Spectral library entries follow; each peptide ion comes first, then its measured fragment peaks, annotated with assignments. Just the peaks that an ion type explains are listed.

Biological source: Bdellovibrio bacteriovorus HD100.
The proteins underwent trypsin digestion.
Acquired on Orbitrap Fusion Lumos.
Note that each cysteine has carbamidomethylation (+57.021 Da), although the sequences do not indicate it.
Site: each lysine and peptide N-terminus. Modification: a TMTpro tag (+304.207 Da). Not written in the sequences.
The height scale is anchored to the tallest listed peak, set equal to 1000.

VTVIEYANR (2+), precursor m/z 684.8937
272.135 292 y2-NH3
289.163 59 y2
305.214 216 cleaved tag
343.171 96 y3-NH3
360.198 132 y3
376.288 326 a1
404.283 657 b1
443.250 99 internal TVIE
487.323 56 b2-H2O
505.332 355 b2
506.236 149 y4-NH3
523.261 1000 y4
576.403 87 a3
586.386 89 b3-H2O
604.398 675 b3
652.301 173 y5
675.886 206 p-H2O^2
717.482 540 b4
765.389 184 y6
818.531 61 a5
846.525 921 b5
864.455 241 y7
965.502 871 y8
981.590 65 a6
1009.590 200 b6
1080.628 127 b7
1194.657 125 b8
Chance of being right: 99%

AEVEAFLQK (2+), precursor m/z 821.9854
305.215 366 cleaved tag
348.259 89 a1
376.251 413 b1
451.320 1000 y1
505.293 689 b2
562.353 176 y2-NH3
576.368 145 a3
579.380 462 y2
604.362 426 b3
692.463 495 y3
733.405 663 b4
804.442 862 b5
812.983 107 p-H2O^2
839.533 335 y4
910.571 258 y5
923.515 161 a6
951.510 765 b6
1039.609 244 y6
1064.601 493 b7
1138.677 148 y7
1192.650 333 b8
Chance of being right: 99%

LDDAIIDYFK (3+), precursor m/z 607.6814
120.081 54 imm(F)
136.075 248 imm(Y)
229.118 51 internal ID
305.214 35 cleaved tag
342.201 23 internal IID
390.303 12 a1
418.299 50 b1
451.320 541 y1
533.325 76 b2
598.388 508 y2
648.352 480 b3
691.393 44 a4
719.389 1000 b4
761.451 144 y3
804.476 69 a5
832.473 477 b5
858.465 19 y4-H2O
876.477 163 y4
945.557 22 b6
989.565 26 y5
1060.583 149 b7
Chance of being right: 99%